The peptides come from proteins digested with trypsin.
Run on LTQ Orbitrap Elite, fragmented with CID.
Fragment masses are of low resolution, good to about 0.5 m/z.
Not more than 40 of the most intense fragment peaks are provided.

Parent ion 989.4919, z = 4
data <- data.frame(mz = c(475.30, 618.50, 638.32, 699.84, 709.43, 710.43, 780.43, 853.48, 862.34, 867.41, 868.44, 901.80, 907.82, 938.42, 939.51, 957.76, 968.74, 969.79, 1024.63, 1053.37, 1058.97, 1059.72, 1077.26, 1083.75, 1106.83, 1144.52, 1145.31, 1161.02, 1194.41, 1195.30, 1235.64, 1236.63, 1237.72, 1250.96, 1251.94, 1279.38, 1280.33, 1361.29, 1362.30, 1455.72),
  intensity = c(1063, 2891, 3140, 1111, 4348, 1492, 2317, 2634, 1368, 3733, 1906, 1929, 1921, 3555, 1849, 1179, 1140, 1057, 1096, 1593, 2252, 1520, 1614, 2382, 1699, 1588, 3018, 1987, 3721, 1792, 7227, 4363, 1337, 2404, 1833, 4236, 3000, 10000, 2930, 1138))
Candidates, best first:
#1 GQLKVNSMYQTAQPHVYAVGDVIGYPSLASAAYDQGR (prob. 90%)
Molecular formula: C175H268N48O55S
Calculated monoisotopic mass: 3953.9370 Da
Cleavages seen: 11 of 36
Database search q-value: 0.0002
Observed mass: 3953.938 Da
Residues whose order the peaks leave open: G1-D21, P26-L28, D34-R37
Fragment assignments:
1235.64,y12
1236.63,y12 isotope
709.43,y6
1279.38,b24++
867.41,y8
1194.41,b22++
938.42,y9
638.32,y5
618.50,y12++
853.48,b24+++
1250.96,b23++
780.43,y7
1161.02,b33+++
907.82,b25+++
868.44,y8 isotope
939.51,y9 isotope
1106.83,b32+++
1144.52,b21++
1455.72,y14
699.84,y13++
475.30,y4